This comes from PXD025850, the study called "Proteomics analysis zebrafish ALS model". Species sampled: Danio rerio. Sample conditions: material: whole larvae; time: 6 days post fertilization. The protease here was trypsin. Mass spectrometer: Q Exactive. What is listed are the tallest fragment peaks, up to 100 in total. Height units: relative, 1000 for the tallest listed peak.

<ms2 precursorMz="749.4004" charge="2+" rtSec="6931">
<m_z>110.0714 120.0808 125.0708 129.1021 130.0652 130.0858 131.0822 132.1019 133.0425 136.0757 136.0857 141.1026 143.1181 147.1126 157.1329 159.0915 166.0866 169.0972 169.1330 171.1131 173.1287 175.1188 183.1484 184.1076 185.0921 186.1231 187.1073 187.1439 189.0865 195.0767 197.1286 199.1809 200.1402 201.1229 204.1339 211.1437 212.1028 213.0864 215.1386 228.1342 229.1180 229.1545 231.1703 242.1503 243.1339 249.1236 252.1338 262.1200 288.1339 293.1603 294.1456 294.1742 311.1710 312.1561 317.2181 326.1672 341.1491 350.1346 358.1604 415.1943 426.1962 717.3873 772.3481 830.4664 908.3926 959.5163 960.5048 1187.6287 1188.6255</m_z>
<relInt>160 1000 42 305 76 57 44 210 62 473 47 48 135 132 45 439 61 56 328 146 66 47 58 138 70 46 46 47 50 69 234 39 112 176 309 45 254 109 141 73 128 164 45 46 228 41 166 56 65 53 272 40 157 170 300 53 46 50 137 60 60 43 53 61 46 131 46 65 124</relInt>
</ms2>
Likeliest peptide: NPVDLELDWVLGK (confident)
Elemental formula: C69H108N16O21
Calculated monoisotopic mass: 1496.7875 Da
Matched intensity: 36%
Bonds covered: 8 of 12
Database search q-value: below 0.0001
Source protein: Phosphoribosylformylglycinamidine synthase (pfas, Q5TZ72)
Neutral mass: 1496.786 Da
Stretches of unproven order: N1-P2, E6-L7, D8-V10
Identified fragments: y1-H2O (129.1021); y1-NH3 (130.0858); y1 (147.1126); immonium W (159.0915); a2 (184.1076); y2-H2O (186.1231); y2-NH3 (187.1073); b2-NH3 (195.0767); y2 (204.1339); b2 (212.1028); b3-H2O (293.1603); b3-NH3 (294.1456); b3 (311.1710); int. PVD (312.1561); y3 (317.2181); int. DLE (358.1604); int. LDW (415.1943); b4 (426.1962); y6 (717.3873); y8 (959.5163); y10 (1187.6287)